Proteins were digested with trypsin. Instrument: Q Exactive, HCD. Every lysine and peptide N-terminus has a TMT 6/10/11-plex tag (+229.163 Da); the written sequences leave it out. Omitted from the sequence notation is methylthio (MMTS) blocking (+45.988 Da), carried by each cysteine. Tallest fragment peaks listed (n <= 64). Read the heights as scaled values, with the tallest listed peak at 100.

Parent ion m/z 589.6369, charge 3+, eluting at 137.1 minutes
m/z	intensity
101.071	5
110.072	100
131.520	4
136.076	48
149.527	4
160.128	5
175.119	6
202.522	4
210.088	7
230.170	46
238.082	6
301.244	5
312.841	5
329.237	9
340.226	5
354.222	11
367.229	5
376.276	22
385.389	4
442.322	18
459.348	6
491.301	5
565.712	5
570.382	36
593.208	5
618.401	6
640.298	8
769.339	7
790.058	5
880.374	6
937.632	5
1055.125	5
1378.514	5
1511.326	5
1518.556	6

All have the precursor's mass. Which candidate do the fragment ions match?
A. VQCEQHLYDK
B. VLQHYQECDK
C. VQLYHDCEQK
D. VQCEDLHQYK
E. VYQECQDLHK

Option B. b and y ion matches: 3 for A, 8 for B, 3 for C, 2 for D and 2 for E.

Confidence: confident, 99%
Assigned peaks: 376.28 y1 +K; 491.30 y2 +D; 640.30 y3 +C; 769.34 y4 +E; 329.24 b1 +V; 442.32 b2 +L; 570.38 b3 +Q; 354.22 b4++ +H; 880.37 y5-NH3; 301.24 a1; 101.07 Q immonium; 110.07 H immonium; 136.08 Y immonium; 230.17 whole tag